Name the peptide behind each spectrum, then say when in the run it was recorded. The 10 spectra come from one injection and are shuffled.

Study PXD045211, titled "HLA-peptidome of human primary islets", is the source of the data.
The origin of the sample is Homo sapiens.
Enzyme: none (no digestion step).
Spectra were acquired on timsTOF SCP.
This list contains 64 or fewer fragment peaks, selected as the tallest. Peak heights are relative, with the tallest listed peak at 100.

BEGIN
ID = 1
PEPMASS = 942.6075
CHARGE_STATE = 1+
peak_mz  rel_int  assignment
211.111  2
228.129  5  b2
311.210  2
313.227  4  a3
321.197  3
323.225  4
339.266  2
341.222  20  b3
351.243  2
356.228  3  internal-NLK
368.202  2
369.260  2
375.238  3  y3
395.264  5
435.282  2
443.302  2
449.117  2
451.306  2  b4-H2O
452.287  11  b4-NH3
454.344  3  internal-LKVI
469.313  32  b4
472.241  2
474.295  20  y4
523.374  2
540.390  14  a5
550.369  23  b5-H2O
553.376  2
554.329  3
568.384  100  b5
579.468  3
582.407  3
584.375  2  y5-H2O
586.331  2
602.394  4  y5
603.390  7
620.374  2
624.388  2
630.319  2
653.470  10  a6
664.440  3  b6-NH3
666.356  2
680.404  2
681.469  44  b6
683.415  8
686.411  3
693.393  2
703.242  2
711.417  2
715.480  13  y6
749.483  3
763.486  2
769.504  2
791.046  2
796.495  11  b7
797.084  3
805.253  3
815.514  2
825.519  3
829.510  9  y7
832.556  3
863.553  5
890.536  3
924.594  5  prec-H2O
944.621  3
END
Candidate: LNLKVIDK - 98%
Recorded at 34.7 min

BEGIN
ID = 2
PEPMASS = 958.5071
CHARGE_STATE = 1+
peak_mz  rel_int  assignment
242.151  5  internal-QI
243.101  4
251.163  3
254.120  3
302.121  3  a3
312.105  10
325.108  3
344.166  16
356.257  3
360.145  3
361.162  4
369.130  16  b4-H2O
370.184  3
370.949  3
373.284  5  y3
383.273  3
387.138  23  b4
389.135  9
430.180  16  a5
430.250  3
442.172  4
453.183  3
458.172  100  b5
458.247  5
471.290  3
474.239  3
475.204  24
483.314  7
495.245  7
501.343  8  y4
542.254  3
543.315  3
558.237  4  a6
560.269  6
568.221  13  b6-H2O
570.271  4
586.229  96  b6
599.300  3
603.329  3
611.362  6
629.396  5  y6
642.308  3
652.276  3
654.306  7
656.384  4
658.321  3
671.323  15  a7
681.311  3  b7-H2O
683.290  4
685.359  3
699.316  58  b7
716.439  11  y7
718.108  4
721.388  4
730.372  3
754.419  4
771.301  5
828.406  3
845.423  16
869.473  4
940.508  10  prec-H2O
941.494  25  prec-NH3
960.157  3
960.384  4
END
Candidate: (pyro)-QMSGAQIKI - 99%
Recorded at 47.3 min

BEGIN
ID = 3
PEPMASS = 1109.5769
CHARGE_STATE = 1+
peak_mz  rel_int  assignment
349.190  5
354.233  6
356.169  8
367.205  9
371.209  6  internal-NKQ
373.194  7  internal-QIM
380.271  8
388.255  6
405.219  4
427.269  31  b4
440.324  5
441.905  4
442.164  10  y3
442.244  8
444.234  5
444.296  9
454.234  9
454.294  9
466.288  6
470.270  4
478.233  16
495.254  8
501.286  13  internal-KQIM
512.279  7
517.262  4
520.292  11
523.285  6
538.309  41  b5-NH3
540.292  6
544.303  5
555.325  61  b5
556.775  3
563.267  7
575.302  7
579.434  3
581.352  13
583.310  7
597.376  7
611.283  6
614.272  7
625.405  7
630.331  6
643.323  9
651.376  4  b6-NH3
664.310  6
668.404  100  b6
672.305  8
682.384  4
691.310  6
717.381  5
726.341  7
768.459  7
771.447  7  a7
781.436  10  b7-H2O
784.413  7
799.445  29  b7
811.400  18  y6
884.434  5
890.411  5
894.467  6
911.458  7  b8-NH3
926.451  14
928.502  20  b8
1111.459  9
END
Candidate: ALNKQIMEY - 99%
Recorded at 32.2 min

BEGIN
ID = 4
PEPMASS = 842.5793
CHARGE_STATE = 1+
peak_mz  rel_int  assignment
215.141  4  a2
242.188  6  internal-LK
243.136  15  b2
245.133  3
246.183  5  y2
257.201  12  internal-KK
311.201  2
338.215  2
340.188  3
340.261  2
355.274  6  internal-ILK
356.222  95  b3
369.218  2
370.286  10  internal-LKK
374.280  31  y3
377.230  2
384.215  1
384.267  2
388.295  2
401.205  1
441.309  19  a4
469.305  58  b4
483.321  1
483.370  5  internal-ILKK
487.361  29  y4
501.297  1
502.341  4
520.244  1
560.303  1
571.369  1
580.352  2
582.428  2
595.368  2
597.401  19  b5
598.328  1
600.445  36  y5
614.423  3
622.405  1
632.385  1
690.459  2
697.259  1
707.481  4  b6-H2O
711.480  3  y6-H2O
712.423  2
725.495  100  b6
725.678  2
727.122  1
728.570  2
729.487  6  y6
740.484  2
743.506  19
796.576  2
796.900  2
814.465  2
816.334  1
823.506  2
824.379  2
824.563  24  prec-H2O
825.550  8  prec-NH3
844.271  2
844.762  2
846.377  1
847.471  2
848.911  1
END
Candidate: IEILKKV - 85%
Recorded at 50.2 min

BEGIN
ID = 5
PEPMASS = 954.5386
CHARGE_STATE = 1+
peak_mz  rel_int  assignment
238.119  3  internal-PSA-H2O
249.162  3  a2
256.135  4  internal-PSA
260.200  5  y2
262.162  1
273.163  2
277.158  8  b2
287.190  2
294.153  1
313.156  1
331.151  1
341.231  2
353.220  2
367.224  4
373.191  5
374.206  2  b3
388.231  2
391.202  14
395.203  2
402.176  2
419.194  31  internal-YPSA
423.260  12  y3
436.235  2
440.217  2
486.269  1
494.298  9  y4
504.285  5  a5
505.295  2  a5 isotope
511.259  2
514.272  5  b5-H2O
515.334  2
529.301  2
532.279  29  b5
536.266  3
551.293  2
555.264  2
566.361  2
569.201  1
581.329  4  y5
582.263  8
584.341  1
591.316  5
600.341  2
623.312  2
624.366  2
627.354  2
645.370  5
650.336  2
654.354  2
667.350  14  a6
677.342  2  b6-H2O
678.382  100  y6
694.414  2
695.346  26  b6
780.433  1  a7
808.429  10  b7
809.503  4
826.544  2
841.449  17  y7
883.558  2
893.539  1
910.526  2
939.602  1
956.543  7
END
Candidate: IYPSAYIK - 99%
Recorded at 23.9 min

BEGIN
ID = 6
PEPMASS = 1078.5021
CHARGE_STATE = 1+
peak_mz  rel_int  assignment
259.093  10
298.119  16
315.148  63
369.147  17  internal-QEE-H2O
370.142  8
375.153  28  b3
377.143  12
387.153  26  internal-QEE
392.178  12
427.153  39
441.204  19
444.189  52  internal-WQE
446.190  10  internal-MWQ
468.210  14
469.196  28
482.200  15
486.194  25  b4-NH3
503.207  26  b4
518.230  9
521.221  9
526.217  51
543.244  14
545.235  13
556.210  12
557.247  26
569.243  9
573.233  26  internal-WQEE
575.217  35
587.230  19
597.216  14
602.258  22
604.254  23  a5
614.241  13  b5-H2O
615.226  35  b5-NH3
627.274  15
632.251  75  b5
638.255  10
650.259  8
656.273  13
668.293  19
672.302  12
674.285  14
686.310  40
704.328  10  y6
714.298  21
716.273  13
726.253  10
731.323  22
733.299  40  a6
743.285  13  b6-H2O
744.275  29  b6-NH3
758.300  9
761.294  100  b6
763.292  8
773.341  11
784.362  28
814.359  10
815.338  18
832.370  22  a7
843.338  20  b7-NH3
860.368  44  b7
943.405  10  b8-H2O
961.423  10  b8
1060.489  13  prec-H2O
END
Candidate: GMWQEEVTV - 99%
Recorded at 51.1 min

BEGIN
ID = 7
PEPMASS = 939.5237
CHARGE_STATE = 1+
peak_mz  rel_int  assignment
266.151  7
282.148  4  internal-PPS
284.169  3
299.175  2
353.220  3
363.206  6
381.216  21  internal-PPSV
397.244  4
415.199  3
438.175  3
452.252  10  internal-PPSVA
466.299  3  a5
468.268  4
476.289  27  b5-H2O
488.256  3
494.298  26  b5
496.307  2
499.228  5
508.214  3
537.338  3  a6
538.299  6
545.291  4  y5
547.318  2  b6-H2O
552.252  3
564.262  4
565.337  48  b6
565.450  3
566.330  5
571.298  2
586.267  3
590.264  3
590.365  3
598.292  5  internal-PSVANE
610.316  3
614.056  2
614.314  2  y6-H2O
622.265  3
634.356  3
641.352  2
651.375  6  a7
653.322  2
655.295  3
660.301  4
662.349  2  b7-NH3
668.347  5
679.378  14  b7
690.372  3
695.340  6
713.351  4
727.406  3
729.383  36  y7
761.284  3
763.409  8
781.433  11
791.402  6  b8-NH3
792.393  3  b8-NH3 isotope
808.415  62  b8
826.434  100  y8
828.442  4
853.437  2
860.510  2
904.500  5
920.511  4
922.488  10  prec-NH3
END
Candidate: LPPSVANEL - 99%
Recorded at 44.7 min

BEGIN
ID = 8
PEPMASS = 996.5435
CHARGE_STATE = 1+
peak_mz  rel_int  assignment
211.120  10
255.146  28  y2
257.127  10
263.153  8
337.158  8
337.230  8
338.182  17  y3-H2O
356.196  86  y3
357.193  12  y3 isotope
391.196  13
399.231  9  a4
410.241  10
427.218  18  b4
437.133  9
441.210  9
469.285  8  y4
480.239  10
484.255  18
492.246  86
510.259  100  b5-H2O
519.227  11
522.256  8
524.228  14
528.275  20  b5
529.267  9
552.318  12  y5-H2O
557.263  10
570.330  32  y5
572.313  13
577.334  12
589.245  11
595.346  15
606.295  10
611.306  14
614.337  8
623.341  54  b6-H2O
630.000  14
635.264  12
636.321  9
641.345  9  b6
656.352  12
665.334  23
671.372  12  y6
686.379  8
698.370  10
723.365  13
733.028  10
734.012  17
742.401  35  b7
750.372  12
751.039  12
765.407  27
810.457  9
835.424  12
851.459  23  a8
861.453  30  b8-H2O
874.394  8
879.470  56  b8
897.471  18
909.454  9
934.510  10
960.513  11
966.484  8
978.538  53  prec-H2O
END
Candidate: (pyro)-QLTTTITHV - 99%
Recorded at 49.2 min

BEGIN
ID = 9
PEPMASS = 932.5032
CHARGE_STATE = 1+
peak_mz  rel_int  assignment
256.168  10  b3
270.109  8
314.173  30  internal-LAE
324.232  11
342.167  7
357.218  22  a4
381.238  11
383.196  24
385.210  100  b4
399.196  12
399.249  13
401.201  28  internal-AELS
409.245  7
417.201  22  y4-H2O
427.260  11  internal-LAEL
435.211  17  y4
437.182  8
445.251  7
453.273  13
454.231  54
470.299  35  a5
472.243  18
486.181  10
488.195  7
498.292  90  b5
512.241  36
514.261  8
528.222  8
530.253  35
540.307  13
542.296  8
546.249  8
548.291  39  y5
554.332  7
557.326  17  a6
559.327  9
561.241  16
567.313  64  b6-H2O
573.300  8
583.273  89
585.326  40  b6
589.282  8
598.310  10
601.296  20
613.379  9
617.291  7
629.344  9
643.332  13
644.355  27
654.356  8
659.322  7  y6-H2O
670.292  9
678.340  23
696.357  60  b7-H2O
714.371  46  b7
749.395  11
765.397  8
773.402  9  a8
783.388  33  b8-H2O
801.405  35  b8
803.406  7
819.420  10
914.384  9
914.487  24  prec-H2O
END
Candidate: ALAELSESL - 99%
Recorded at 50.8 min

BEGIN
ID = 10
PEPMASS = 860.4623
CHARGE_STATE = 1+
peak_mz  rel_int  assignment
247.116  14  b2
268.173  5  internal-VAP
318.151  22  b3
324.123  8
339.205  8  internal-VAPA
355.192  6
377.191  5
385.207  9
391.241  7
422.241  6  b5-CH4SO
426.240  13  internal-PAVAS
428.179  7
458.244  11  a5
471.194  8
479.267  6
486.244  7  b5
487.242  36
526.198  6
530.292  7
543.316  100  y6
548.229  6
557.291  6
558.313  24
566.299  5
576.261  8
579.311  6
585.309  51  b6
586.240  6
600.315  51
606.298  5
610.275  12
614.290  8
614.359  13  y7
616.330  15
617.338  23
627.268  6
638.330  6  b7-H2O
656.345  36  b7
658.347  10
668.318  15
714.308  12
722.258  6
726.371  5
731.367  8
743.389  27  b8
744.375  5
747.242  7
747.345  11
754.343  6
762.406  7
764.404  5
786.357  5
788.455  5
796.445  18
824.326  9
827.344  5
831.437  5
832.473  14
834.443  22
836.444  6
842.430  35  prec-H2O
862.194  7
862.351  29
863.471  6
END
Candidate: M(ox)VAPAVASV - 99%
Recorded at 34.6 min